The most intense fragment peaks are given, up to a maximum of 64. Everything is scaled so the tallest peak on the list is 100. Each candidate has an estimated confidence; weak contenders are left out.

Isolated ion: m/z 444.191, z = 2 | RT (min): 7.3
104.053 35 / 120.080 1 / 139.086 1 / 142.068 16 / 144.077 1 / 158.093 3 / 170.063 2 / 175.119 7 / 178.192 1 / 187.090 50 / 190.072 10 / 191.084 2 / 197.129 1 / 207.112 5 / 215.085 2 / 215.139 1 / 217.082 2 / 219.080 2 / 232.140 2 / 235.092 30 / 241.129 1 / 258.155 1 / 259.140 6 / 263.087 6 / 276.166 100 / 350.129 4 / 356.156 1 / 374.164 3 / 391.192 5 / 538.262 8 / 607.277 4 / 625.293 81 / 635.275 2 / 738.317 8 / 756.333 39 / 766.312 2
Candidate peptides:
* MMSFDTR (prob. 99%)
Intensity explained: 77%
Marked peaks: y2 = 276.166, y5 = 625.293, y6 = 756.333, imm. M = 104.053, a2 = 235.092, y4 = 538.262, y6-H2O = 738.317, y1 = 175.119, b2 = 263.087, y2-NH3 = 259.140, y3 = 391.192, y5-H2O = 607.277, y3-NH3 = 374.164, y1-NH3 = 158.093, internal MS = 219.080, internal DT = 217.082, internal MS-CO = 191.084, imm. F = 120.080, y2-H2O = 258.155

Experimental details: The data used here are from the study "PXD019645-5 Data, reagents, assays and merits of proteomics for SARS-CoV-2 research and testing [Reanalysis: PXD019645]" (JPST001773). Digestion was done with trypsin. The mass spectrometer used for acquisition was Orbitrap Fusion Lumos.